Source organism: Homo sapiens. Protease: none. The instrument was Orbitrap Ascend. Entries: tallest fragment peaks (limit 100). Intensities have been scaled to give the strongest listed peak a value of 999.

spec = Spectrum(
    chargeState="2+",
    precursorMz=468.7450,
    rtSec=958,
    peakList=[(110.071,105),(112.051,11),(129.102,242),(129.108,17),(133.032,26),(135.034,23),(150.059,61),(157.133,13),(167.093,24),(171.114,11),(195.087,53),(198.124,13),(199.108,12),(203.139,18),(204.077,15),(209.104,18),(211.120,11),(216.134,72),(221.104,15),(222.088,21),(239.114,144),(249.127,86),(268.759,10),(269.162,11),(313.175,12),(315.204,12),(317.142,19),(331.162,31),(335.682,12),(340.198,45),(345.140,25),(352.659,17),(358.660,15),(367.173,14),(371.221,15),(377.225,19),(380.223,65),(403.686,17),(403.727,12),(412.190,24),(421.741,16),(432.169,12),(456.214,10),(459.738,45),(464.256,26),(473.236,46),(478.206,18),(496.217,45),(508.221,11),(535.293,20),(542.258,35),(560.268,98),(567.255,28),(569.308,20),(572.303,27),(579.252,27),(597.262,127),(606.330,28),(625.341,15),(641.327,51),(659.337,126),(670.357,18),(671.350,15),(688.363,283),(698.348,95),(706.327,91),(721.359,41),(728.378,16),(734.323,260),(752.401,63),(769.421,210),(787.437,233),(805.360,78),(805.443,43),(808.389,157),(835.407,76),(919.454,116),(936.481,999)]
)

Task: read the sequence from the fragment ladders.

Precursor m/z 468.7450, charge 2+, neutral mass 935.475 Da.

y series from the C-terminal end, starting value H2O + H+ (19.018):
y1 150.059: +131.041 = M
y2 249.127: +99.068 = V
y3 377.225: +128.098 = K
y4 464.256: +87.031 = S
y5 535.293: +71.037 = A
y6 606.330: +71.037 = A
y7 721.359: +115.029 = D
y8 808.389: +87.030 = S
Last y ion to whole peptide (MH+): 128.09 = K

b series (read from the N-terminus; start 1.007, a proton):
b2 216.134: +215.127 = a gap that could be K + S
b3 331.162: +115.028 = D
b5 473.236: +142.074 = maybe A + A
b6 560.268: +87.032 = S
b7 688.363: +128.095 = K
b8 787.437: +99.074 = V
MH+ less water exceeds the last b ion by 131.04, corresponding to M

We match the spectrum to KSDAASKVM, calculated mass 935.475 Da.

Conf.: 99%
Peak assignments:
150.059  y1
249.127  y2
377.225  y3
464.256  y4
535.293  y5
606.330  y6
721.359  y7
808.389  y8
216.134  b2
331.162  b3
473.236  b5
560.268  b6
688.363  b7
787.437  b8
198.124  b2-H2O
199.108  b2-NH3
456.214  b5-NH3
542.258  b6-H2O
670.357  b7-H2O
335.682  b7-H2O++
769.421  b8-H2O
459.738  prec-H2O++
936.481  prec
315.204  internal-SKV
345.140  internal-SDAA
Looks chimeric with: THESAAHAI, 2+, precursor 468.73. Ions: y2 203.139, b2 239.114, y3 340.198, y6 569.308, b6 597.262, y7 698.348, b7 734.323, b8 805.360, y8 835.407